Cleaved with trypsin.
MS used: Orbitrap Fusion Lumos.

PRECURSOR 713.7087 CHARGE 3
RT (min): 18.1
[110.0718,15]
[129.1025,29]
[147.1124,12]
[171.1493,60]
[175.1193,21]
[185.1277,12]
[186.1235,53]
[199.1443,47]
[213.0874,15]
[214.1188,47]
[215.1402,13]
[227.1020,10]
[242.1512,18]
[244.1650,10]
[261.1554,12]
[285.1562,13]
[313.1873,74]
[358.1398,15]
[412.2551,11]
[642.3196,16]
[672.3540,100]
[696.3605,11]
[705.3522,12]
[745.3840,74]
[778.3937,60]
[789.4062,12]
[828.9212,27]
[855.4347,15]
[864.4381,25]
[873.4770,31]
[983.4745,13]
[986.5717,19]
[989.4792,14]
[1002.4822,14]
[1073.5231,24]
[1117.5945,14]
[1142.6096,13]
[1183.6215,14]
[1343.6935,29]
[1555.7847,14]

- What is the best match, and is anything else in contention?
  VVNVATPDPEMIKPTNTAGGK, 99%

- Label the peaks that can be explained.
  147.1124: y1+ | 261.1554: y3+ | 745.3840: y8+ | 873.4770: y9+ | 986.5717: y10+ | 1117.5945: y11+ | 1343.6935: y13+ | 672.3540: y13++ | 1555.7847: y15+ | 778.3937: y15++ | 828.9212: y16++ | 864.4381: y17++ | 199.1443: b2+ | 313.1873: b3+ | 412.2551: b4+ | 129.1025: y1-H2O+ | 186.1235: y2-H2O+ | 855.4347: y17-H2O++ | 171.1493: a2+ | 213.0874: int PD | 214.1188: int VN | 227.1020: int PE | 285.1562: int NVA